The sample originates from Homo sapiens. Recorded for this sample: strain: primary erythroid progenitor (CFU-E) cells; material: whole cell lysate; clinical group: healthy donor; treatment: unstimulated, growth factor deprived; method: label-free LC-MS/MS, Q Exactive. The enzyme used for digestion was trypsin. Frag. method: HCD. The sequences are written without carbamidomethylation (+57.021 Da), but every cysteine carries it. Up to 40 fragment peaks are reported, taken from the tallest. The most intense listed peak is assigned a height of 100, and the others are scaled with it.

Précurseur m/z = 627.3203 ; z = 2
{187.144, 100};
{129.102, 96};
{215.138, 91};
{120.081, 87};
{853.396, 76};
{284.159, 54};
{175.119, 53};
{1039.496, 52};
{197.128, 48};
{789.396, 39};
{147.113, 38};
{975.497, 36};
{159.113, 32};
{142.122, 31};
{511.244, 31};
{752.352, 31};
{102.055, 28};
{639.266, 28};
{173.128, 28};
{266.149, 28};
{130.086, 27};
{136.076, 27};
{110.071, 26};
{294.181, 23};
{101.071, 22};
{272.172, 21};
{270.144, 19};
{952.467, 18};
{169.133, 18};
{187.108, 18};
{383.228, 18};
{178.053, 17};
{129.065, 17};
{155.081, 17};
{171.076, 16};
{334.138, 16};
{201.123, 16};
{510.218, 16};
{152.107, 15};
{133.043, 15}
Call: LTSVTLEM[Oxidation]ESK [0.99]
PTMs: oxidation on M8
Formula: C52H92N12O21S
Calculated mass: 1252.6221 Da
Mass error: +3.2 ppm
Backbone bonds with an ion: 7 of 10
Protein: Centromere protein F (CENPF, P49454)
Observed mass: 1252.626 Da
Order not fixed by the main ion series: L1-T2, M8-S10
Peaks accounted for:
m/z 102.055: E immonium
m/z 129.102: y1-H2O
m/z 130.086: y1-NH3
m/z 147.113: y1
m/z 159.113: int SV-CO
m/z 173.128: int VT-CO
m/z 187.108: int SV
m/z 187.144: a2
m/z 197.128: b2-H2O
m/z 201.123: int VT
m/z 215.138: b2
m/z 284.159: b3-H2O
m/z 383.228: b4-H2O
m/z 510.218: y4
m/z 511.244: y9-H2O++
m/z 639.266: y5
m/z 752.352: y6
m/z 789.396: y7-CH4SO
m/z 853.396: y7
m/z 952.467: y8
m/z 975.497: y9-CH4SO
m/z 1039.496: y9